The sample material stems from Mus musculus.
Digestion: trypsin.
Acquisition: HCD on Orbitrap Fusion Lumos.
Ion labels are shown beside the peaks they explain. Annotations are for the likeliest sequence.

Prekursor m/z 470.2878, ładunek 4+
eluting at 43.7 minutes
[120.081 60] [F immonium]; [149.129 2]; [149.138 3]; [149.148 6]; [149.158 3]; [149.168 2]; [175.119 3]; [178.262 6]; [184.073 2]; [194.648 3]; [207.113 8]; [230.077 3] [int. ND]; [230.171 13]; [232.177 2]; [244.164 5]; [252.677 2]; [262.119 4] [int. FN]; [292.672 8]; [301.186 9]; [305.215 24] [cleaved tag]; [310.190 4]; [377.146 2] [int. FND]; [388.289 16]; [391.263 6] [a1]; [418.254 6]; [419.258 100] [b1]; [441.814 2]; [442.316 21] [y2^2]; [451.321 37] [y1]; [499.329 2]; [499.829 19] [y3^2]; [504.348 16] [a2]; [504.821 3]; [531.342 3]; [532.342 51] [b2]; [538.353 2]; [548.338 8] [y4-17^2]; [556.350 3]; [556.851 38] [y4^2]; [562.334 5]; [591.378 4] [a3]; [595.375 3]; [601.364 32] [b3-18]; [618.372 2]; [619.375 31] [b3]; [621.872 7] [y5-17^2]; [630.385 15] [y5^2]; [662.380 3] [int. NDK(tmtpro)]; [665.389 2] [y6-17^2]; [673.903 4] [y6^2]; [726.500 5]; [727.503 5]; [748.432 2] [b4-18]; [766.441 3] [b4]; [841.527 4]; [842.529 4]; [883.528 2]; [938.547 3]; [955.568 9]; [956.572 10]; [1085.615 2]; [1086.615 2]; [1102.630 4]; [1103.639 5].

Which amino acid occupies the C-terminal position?
Lysine, written K.

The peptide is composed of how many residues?
It contains 8 residues.

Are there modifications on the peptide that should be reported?
Yes, the following: a TMTpro tag on the N-terminus, a TMTpro tag on K7 and a TMTpro tag on K8.

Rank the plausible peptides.
(tmtpro)-NISFNDK(tmtpro)K(tmtpro) - confident

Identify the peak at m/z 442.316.
m/z 442.316 is identified as y2^2, representing the last 2 residues (KK), charge 2+.

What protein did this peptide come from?
Moesin (Msn, P26041), residues 247 to 254 (not unique: other genes encoding it, 2).

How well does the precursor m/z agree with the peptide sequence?
The deviation from the calculated m/z of 470.2871 is +1.5 ppm.

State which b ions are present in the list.
b1, b2, b3 and b4.